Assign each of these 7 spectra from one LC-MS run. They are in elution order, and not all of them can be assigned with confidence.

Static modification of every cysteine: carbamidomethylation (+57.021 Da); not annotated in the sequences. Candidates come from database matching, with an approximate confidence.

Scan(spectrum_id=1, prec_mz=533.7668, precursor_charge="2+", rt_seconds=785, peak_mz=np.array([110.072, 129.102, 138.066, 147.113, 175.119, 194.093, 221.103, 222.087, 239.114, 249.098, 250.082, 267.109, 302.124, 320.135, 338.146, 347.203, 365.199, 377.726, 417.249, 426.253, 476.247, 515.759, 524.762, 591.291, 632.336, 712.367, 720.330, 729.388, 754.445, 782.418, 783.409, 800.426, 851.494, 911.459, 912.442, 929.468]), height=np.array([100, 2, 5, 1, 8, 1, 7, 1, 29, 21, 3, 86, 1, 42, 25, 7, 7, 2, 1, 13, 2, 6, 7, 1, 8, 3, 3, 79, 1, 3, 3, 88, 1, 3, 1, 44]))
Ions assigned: none made
Likeliest peptide: unidentified

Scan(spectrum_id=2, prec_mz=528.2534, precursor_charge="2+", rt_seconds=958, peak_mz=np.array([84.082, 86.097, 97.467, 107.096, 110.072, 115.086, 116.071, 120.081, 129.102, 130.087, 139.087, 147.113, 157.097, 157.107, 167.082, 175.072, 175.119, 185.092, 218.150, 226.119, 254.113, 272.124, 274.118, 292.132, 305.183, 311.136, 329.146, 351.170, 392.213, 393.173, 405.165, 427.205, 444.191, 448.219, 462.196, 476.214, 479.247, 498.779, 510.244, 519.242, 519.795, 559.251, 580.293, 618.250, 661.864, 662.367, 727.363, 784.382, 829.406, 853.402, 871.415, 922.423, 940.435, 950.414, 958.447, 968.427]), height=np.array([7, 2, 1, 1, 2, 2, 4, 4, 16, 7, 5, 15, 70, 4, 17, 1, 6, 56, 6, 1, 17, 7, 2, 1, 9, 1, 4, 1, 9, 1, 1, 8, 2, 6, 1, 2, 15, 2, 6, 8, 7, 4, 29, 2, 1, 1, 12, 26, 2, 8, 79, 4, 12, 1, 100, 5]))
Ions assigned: none made
Likeliest peptide: no peptide assigned

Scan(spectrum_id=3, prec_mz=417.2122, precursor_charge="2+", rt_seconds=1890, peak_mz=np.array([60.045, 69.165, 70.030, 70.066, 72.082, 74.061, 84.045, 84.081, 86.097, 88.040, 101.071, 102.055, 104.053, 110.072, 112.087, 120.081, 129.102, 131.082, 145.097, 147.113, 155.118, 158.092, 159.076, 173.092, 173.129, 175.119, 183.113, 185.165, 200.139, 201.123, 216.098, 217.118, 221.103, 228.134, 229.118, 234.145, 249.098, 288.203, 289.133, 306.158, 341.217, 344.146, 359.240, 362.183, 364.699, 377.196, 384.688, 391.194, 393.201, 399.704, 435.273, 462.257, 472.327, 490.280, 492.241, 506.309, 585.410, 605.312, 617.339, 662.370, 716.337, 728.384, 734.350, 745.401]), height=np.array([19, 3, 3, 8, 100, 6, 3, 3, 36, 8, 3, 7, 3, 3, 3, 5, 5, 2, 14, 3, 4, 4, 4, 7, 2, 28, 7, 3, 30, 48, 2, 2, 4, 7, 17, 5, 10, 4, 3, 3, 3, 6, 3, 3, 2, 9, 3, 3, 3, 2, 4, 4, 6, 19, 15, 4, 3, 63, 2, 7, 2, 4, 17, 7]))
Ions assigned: none made
Likeliest peptide: no confident match

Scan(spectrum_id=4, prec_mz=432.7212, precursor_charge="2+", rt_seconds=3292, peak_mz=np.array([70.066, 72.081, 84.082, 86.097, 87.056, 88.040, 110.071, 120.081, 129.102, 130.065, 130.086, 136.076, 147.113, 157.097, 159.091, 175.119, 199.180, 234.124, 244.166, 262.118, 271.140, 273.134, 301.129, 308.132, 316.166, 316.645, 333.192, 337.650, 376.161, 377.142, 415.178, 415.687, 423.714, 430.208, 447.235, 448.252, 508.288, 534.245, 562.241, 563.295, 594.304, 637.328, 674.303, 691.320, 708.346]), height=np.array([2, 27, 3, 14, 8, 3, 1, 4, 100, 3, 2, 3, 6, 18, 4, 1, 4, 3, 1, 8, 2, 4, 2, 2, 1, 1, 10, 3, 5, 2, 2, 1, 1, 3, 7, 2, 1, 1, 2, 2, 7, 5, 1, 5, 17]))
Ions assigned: none made
Likeliest peptide: unassigned

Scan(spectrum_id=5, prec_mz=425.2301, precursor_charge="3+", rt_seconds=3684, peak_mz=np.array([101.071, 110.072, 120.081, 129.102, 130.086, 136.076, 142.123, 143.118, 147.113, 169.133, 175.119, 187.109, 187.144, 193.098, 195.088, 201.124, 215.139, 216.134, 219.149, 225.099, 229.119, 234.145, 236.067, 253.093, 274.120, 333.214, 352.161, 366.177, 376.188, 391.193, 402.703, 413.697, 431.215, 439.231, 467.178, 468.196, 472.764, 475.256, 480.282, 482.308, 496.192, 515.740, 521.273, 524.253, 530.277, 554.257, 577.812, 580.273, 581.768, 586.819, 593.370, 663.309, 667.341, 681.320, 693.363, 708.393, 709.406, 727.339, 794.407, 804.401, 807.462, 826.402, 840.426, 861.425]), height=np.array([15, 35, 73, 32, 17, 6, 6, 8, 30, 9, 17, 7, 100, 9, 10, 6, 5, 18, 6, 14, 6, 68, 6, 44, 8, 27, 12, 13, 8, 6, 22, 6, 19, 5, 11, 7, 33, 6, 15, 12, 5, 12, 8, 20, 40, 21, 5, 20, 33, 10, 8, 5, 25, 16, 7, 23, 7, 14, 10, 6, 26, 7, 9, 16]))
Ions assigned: none made
Likeliest peptide: no reliable match

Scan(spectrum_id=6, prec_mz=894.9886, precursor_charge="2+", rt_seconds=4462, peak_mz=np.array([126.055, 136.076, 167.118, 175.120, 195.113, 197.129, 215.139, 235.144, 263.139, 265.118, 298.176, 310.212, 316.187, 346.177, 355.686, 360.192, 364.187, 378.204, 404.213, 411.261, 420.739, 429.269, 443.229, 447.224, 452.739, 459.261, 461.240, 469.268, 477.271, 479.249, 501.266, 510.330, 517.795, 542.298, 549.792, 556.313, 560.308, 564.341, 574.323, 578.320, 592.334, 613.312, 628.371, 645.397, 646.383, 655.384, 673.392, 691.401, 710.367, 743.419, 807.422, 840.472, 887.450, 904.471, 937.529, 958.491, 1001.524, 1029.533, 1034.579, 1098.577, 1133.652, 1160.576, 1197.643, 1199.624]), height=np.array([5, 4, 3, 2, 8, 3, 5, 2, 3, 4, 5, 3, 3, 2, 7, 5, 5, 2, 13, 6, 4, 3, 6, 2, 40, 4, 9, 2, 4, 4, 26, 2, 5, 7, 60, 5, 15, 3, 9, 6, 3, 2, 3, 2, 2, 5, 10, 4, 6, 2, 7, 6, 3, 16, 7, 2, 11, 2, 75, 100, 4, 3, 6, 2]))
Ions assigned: none made
Likeliest peptide: none found

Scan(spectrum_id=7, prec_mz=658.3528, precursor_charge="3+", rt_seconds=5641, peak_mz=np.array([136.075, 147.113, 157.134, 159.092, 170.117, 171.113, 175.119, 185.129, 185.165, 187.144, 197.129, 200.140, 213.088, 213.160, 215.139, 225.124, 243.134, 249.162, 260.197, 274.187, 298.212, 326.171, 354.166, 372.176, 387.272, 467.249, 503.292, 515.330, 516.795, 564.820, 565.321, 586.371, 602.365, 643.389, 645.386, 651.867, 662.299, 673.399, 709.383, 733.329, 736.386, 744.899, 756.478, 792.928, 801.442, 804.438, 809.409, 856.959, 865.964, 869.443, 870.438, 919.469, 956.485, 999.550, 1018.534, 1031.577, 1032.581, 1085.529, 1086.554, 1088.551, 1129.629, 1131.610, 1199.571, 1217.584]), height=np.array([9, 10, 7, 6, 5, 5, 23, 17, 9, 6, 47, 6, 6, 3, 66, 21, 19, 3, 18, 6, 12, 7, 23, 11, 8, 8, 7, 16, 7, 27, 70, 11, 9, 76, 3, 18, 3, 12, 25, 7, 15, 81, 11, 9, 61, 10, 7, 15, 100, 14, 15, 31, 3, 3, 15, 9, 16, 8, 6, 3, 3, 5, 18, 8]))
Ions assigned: none made
Likeliest peptide: none found
Several fragments fit a peptide of similar m/z: LALVDMAVSQLR (2+, m/z 658.37): 175.119: y1, 185.129: b2, 298.212: b3, 503.292: y4, 602.365: y5, 673.399: y6, 804.438: y7, 919.469: y8, 1018.534: y9

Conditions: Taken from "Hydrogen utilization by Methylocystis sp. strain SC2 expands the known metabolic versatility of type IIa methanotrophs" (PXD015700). The sample comes from Methylocystis hydrogenophila. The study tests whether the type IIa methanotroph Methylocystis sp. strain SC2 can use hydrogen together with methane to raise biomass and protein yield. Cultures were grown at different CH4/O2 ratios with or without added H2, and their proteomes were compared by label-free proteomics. Recorded for this sample: strain: SC2; material: cells. The proteins underwent trypsin digestion. Acquisition instrument: Q Exactive.